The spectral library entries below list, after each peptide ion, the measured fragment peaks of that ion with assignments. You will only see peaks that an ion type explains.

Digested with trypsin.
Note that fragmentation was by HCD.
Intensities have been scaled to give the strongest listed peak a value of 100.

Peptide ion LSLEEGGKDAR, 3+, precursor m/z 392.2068
102.056 4 immonium E
173.129 100 a2
175.119 48 y1
201.124 42 b2
229.130 6 y2-NH3
246.157 97 y2
361.183 6 y3
422.203 6 y8-H2O²⁺
546.300 6 y5
603.322 43 y6
732.365 39 y7
843.399 5 y8-H2O
861.407 39 y8
Match probability: 99%

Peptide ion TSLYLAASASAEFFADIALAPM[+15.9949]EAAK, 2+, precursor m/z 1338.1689
136.075 6 immonium Y
277.154 7 internal LY
284.160 13 b3-H2O
302.171 8 b3
374.137 6 internal PM[+15.9949]E
418.230 5 y4
445.174 9 internal APM[+15.9949]E
447.223 5 b4-H2O
465.234 8 b4
516.211 9 internal PM[+15.9949]EAA
598.318 48 y6-CH4SO
631.345 9 b6-H2O
649.355 7 b6
662.316 100 y6
669.355 20 y7-CH4SO
702.383 8 b7-H2O
720.391 8 b7
733.353 43 y7
782.438 7 y8-CH4SO
789.413 11 b8-H2O
846.438 15 y8
853.476 11 y9-CH4SO
860.450 6 b9-H2O
917.475 19 y9
1030.558 7 y10
1145.584 7 y11
1216.622 9 y12
1363.689 6 y13
1510.762 6 y14
1639.801 5 y15
Match probability: 99%

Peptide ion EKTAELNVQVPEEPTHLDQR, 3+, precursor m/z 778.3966
101.071 8 immonium Q
110.072 6 immonium H
175.120 9 y1
199.108 7 internal PT
200.140 8 internal LN-CO
227.103 19 internal PE
228.135 16 internal LN
240.134 27 b2-H2O
258.145 9 b2
302.135 4 internal TAE
303.178 72 y2
327.203 4 internal LNV
342.179 11 internal NVQ
356.145 20 internal PEE
489.245 5 y8-H2O²⁺
531.288 9 y4
541.261 6 b5-H2O
564.278 6 internal PTHLD
611.297 22 y10²⁺
668.346 9 y5
672.355 4 b6
768.391 7 b7-H2O
769.392 9 y6
786.397 10 b7
866.448 43 y7
885.472 8 b8
995.497 15 y8
1013.524 8 b9
1112.596 8 b10
1124.534 10 y9
1221.586 100 y10
1320.654 8 y11
Match probability: 99%

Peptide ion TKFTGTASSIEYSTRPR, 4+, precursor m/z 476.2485
102.055 14 immonium E
120.081 51 immonium F
136.076 100 immonium Y
173.129 59 internal SI-CO
175.119 46 y1
201.124 33 internal SI
230.150 19 b2
272.172 45 y2
390.212 41 y6²⁺
454.733 59 y7²⁺
511.276 47 y8²⁺
554.791 62 y9²⁺
598.307 67 y10²⁺
599.324 30 y5-NH3
618.322 18 b6-H2O
633.825 25 y11²⁺
762.391 23 y6-NH3
779.416 15 y6
891.435 20 y7-NH3
Match probability: 99%